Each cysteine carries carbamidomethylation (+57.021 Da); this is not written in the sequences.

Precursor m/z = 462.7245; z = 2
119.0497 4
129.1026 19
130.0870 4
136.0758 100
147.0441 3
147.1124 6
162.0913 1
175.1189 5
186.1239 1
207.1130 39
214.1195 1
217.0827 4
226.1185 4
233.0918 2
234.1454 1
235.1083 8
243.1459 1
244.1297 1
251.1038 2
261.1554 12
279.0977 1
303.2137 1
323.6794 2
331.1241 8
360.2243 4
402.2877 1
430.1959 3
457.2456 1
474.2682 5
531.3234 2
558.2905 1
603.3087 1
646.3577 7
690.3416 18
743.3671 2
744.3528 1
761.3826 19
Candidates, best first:
* YASENVNK, probability 99%
Calculated mass: 923.4349 Da; Explained intensity: 88%; Backbone bonds with an ion: 7 of 7; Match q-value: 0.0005
Annotated peaks:
119.0497 4 unassigned
129.1026 19 y1-18
130.0870 4 y1-17
136.0758 100 immonium Y
147.0441 3 unassigned
147.1124 6 y1
162.0913 1 unassigned
175.1189 5 unassigned
186.1239 1 int NV-28
207.1130 39 a2
214.1195 1 int NV
217.0827 4 int SE
226.1185 4 unassigned
233.0918 2 unassigned
234.1454 1 unassigned
235.1083 8 b2
243.1459 1 y2-18
244.1297 1 y2-17
251.1038 2 unassigned
261.1554 12 y2
279.0977 1 unassigned
303.2137 1 unassigned
323.6794 2 unassigned
331.1241 8 int SEN
360.2243 4 y3
402.2877 1 unassigned
430.1959 3 int SENV
457.2456 1 y4-17
474.2682 5 y4
531.3234 2 unassigned
558.2905 1 unassigned
603.3087 1 y5
646.3577 7 unassigned
690.3416 18 y6
743.3671 2 y7-18
744.3528 1 y7-17
761.3826 19 y7

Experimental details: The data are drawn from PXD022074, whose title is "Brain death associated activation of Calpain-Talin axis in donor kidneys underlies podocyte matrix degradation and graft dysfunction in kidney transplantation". organism=Homo sapiens. Conditions of this sample: run type: fraction series; material: kidney cortex biopsy, pooled; fraction: gel slice 20. The proteins had been digested by trypsin. Acquired on Q Exactive HF.